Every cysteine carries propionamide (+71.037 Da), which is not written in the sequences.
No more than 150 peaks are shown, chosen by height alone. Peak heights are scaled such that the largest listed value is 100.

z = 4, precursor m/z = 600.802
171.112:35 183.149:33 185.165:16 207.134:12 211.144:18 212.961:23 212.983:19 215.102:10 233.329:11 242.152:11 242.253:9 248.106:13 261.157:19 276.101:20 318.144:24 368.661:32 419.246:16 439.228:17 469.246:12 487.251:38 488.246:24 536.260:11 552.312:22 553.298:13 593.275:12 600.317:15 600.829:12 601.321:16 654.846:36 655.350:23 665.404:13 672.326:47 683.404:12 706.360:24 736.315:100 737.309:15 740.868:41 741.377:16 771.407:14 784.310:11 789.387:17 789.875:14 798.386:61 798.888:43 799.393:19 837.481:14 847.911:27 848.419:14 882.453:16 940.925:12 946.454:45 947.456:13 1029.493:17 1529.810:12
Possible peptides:
* GITCFLVDGDTEGLHVGKPENK, 90%
PTMs: only the fixed ones
Chemical formula: C104H166N28O35S
Monoisotopic mass: 2399.1791 Da
Explained intensity: 37%
Backbone bonds with an ion: 8 of 21
Source protein: Short/branched chain specific acyl-CoA dehydrogenase, mitochondrial (ACADSB, Q5EAD4)
Position in protein: 231-252
Species: Bos taurus
Order not fixed by the main ion series: G1-I2, T3-F5, G9-D10, T11-K18, P19-E20, N21-K22
Fragment ions:
b2 171.11
y2 261.16
y4-18 469.25
y4 487.25
b5 593.28
y12(2+) 654.85
y12(2+) iso1 655.35
b6 706.36
y14(2+) 740.87
y15-18(2+) 789.39
y15-17(2+) 789.88
y15(2+) 798.39
y15(2+) iso1 798.89
y15(2+) iso2 799.39
y16(2+) 847.91
y16(2+) iso1 848.42

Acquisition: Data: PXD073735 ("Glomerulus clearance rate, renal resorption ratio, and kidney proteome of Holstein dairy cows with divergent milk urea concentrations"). Sample species: Bos taurus. Enzymatic digestion was performed using trypsin. The instrument used was Q Exactive HF.